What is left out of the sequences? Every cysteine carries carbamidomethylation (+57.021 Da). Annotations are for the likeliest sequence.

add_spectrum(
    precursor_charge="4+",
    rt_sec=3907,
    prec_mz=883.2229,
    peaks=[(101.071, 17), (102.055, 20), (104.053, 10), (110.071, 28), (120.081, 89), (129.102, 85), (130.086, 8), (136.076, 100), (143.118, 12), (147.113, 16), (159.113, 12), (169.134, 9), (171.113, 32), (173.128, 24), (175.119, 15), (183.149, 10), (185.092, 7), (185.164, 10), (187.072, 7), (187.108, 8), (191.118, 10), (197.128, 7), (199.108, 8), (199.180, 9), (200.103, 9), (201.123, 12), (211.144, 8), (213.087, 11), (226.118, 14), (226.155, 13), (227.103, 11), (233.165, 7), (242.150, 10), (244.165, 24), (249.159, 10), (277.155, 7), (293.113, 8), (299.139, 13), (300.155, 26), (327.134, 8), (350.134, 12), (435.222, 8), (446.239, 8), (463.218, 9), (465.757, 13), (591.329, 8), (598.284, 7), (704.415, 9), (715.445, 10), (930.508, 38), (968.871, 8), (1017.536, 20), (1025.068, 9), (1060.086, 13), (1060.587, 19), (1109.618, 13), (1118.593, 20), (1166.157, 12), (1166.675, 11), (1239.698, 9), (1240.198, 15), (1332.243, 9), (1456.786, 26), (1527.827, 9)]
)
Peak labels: 175.119 y1; 591.329 y5; 704.415 y6; 930.508 y8; 465.757 y8++; 1017.536 y9; 1118.593 y10; 1456.786 y13; 1527.827 y14; 1060.086 y19++; 1109.618 y20++; 1166.157 y21++; 1239.698 y22++; 1332.243 y24++; 968.871 y26+++; 171.113 b2; 300.155 b3; 463.218 b4; 143.118 a2; 435.222 a4; 185.092 SP internal; 187.072 GE internal; 199.108 PE-CO internal; 226.118 PQ internal; 227.103 PE internal; 242.150 LQ internal; 249.159 YL-CO internal; 277.155 YL internal; 293.113 EY internal; 299.139 YY-CO internal; 327.134 YY internal; 350.134 GEY internal; 446.239 NAFL internal; 101.071 Q immonium; 102.055 E immonium; 104.053 M immonium; 120.081 F immonium; 136.076 Y immonium; 1060.587 y19++ M+1; 1240.198 y22++ M+1
ID: LGEYYLQNAFLVAYTKKAPQLTSPELMALTR
ID confidence: confident
Other candidates: none
Modified residues: none; Theoretical neutral mass: 3528.8691 Da; Precursor mass error: -1.9 ppm; Cleavages seen: 17 of 30; Order not fixed by the main ion series: L1-G2, L6-Q7, N8-A9, A13-K17, P19-L21, P24-E25, M27-T30

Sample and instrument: The enzyme used for digestion was trypsin. The measurements were made on Q Exactive HF-X.